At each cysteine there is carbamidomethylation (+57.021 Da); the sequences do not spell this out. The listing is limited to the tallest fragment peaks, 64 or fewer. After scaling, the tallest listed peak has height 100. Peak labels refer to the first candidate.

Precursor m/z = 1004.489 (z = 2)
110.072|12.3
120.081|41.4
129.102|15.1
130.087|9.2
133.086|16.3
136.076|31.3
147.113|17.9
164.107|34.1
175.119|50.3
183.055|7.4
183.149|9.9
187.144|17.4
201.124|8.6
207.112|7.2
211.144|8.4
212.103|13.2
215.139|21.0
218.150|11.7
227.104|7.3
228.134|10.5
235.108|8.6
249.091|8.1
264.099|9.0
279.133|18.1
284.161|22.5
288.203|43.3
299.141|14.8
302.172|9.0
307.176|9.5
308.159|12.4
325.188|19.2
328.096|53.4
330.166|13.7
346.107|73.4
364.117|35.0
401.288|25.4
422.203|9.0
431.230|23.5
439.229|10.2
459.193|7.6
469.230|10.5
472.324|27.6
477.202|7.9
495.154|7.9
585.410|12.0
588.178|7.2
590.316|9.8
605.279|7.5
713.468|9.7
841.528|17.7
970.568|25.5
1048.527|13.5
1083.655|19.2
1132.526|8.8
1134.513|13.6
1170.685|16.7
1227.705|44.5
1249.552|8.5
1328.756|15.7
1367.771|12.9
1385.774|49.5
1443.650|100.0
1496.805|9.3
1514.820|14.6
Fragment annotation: 120.08: imm(F), 129.10: y1-H2O, 130.09: y1-NH3, 147.11: y1, 201.12: y2-NH3, 212.10: b2, 218.15: y2, 307.18: b3-H2O, 308.16: b3-NH3, 325.19: b3, 422.20: b4-NH3, 439.23: b4, 590.32: y6
Interpretation: NPLNLFAFGDVDDTGVDAK
Conf.: 90%
Modifications: none; Chemical formula: C89H134N22O31; Calculated mass: 2006.9585 Da; Share of listed intensity explained: 15%; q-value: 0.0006; Order not shown by the fragments: N1-P2, L5-D13, T14-D17

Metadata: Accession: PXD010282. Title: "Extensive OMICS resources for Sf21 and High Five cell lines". The study's record names Spodoptera frugiperda and Trichoplusia ni. The sample: strain: Sf21; material: cells; extract: tryptic peptides, high pH reversed-phase prefractionated; method: MaxQuant Andromeda peak list, HCD FTMS. Protein cleavage by trypsin. Processing: isotope clusters collapsed and converted to charge 1; other peaks left as measured.